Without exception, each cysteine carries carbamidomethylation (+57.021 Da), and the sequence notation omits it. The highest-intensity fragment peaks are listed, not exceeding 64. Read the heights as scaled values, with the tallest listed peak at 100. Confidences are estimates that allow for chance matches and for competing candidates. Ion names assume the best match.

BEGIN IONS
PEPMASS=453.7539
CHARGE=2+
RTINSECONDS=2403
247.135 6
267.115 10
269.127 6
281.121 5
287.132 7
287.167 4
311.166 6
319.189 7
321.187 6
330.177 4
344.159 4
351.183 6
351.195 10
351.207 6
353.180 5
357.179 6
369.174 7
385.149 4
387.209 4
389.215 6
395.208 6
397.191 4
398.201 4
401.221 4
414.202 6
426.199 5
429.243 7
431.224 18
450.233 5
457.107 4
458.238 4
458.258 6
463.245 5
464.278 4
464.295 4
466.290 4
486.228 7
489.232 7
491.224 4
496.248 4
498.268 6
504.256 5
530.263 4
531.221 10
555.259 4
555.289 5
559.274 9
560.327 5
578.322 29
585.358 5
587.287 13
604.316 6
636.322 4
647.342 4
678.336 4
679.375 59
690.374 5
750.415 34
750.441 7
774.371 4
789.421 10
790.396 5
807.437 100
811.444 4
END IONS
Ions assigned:
y3+	351.207
y4+	464.295
y5+	578.322
y6+	679.375
y7+	750.415
y8+	807.437
y8-H2O+	789.421
y8-NH3+	790.396
b4-H2O+	311.166
b5-NH3+	426.199
int GATN	344.159
Call: VGATNLFGK
Confidence: 99%
PTMs: none; Formula: C41H67N11O12; Calculated mass: 905.4971 Da; Intensity explained: 45%; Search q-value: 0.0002; From protein: Outer membrane receptor proteins, mostly Fe transport (SAMN05444388_10813, A0A1M5R4S5); Precursor neutral mass: 905.493 Da

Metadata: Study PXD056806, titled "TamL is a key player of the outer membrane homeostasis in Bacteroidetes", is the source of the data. The sample analysed here came from Flavobacterium johnsoniae. Recorded for this sample: medium: CYE medium. Proteolytic enzyme: trypsin. Which instrument? timsTOF Pro.